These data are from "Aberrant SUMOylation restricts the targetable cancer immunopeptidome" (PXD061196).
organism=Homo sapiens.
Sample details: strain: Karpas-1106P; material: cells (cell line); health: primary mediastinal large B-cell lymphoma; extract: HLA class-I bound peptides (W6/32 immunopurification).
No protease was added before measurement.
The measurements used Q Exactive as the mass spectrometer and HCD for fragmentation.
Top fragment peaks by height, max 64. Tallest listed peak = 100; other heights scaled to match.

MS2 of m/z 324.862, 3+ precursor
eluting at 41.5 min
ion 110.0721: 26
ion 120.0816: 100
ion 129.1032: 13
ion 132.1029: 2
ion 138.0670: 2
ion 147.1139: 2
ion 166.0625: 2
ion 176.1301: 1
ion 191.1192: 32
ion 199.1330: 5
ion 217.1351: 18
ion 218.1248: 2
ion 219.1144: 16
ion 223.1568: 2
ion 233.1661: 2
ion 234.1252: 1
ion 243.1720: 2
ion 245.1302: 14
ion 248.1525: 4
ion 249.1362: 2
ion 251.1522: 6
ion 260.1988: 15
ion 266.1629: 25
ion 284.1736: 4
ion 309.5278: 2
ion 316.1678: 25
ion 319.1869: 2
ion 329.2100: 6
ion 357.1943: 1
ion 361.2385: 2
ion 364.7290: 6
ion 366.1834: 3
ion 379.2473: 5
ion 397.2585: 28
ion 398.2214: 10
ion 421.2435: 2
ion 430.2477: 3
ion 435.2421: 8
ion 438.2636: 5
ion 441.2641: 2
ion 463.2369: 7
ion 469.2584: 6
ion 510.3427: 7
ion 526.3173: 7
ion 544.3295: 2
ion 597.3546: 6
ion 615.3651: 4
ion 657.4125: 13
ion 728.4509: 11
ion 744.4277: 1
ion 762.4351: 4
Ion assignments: 132.1029 y1+ +I; 260.1988 y2+ +K; 397.2585 y3+ +H; 199.1330 y3++; 510.3427 y4+ +I; 657.4125 y5+ +F; 329.2100 y5++; 728.4509 y6+ +A; 364.7290 y6++; 438.2636 y7++ +F; 245.1302 b2+ +PF; 316.1678 b3+ +A; 463.2369 b4+ +F; 357.1943 b6++ +IH; 421.2435 b7++ +K; 243.1720 y2-NH3+; 379.2473 y3-H2O+; 217.1351 a2+; 435.2421 a4+; 319.1869 p-NH3+++; 191.1192 int(FA-CO); 219.1144 int(FA); 223.1568 int(IH-CO); 251.1522 int(IH); 266.1629 int(HK); 366.1834 int(FAF); 398.2214 int(FIH); 469.2584 int(AFIH); 526.3173 int(FIHK); 110.0721 H immonium; 120.0816 F immonium
Candidates, best first:
1. PFAFIHKI (very strong, 99%)
Modified residues: none; Elemental formula: C50H73N11O9; Explained intensity: 87%; Bonds covered: 7 of 7; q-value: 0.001; Protein match: Lysine-specific demethylase 5B (KDM5B, Q9UGL1); Organism: Homo sapiens